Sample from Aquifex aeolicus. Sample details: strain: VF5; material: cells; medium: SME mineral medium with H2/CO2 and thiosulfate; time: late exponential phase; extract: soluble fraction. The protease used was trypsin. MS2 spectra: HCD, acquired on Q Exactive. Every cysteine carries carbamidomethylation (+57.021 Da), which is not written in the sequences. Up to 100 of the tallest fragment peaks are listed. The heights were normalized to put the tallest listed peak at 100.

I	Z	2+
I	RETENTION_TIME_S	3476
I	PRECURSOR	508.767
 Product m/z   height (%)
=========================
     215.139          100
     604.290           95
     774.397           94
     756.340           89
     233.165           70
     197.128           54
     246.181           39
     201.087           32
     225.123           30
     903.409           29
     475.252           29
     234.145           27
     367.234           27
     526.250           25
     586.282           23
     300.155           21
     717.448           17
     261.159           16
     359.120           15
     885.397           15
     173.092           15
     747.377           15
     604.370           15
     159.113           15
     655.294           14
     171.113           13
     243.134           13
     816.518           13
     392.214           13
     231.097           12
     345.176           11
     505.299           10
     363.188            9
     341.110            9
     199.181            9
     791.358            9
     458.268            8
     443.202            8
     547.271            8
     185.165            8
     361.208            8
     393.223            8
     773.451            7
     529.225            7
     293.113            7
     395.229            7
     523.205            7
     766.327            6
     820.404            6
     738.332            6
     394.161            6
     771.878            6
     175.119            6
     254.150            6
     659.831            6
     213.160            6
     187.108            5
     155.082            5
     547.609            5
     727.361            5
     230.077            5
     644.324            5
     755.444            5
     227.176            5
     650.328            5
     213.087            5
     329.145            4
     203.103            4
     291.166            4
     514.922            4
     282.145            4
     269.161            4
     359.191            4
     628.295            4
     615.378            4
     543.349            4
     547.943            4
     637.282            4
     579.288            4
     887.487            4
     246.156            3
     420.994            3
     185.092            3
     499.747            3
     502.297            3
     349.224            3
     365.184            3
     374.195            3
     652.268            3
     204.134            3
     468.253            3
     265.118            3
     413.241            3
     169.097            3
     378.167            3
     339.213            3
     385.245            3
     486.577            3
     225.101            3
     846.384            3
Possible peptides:
#1 ELGIENDVK 99%
Elemental formula: C43H73N11O17 | Bond coverage: 7 of 8 | Protein match: GDP-mannose 4,6-dehydratase (rfbD, O67175) | Residues: 47-55 | Observed mass: 1015.519 Da | Order not shown by the fragments: V8-K9
What each peak is: y(2) = 246.181 | y(3) = 361.208 | y(4) = 475.252 | y(5) = 604.290 | y(6)++ = 359.191 | y(7) = 774.397 | y(8) = 887.487 | b(2) = 243.134 | b(3) = 300.155 | b(4) = 413.241 | y(5)-H2O = 586.282 | b(2)-H2O = 225.123 | b(3)-H2O = 282.145 | b(4)-H2O = 395.229 | a(2) = 215.139 | a(4) = 385.245 | int(NDV) = 329.145 | int(END-H2O) = 341.110 | int(END) = 359.120
Further peaks fit a co-eluting peptide: LFTEYESK (2+), giving y(2) = 234.145 | b(2) = 261.159 | y(3) = 363.188 | y(4) = 526.250 | y(5) = 655.294 | y(6) = 756.340 | y(7) = 903.409